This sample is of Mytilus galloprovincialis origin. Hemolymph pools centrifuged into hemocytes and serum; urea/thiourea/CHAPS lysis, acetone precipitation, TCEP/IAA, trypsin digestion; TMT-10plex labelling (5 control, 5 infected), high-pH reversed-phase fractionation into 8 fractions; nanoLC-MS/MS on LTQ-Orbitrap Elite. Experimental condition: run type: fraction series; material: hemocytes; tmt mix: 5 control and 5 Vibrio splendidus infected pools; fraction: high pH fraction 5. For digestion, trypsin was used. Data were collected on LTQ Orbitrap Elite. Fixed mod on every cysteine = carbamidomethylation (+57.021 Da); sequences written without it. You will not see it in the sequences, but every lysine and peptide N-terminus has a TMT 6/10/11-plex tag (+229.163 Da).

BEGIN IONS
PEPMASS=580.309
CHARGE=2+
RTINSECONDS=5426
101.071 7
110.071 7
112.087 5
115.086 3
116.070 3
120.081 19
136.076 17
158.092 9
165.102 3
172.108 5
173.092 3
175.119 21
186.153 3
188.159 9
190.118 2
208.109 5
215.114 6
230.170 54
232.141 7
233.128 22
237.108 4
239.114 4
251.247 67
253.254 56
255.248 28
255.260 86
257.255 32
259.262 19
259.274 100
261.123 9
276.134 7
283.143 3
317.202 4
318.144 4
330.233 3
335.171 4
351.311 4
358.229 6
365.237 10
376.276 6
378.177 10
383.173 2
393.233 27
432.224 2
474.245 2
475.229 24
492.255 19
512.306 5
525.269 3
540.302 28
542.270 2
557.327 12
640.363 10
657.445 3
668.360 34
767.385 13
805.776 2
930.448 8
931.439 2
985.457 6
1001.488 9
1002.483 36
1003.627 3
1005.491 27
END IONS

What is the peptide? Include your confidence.
YFQPYGR
Certainty: very strong, 98%

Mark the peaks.
mz,ion
101.071,immonium Q
112.087,immonium R-NH3
120.081,immonium F
136.076,immonium Y
158.092,y1-NH3
175.119,y1
215.114,y2-NH3
230.170,cleaved tag
232.141,y2
318.144,internal-PYG
365.237,a1
378.177,y3-NH3
393.233,b1
474.245,y4-H2O
475.229,y4-NH3
492.255,y4
512.306,a2
540.302,b2
640.363,a3
668.360,b3
767.385,y6

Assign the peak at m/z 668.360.
The ion at m/z 668.360 is b3, corresponding to the first 3 residues (YFQ), charge 1+.

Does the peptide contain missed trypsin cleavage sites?
No missed sites.

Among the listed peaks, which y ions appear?
y1, y2, y4 and y6.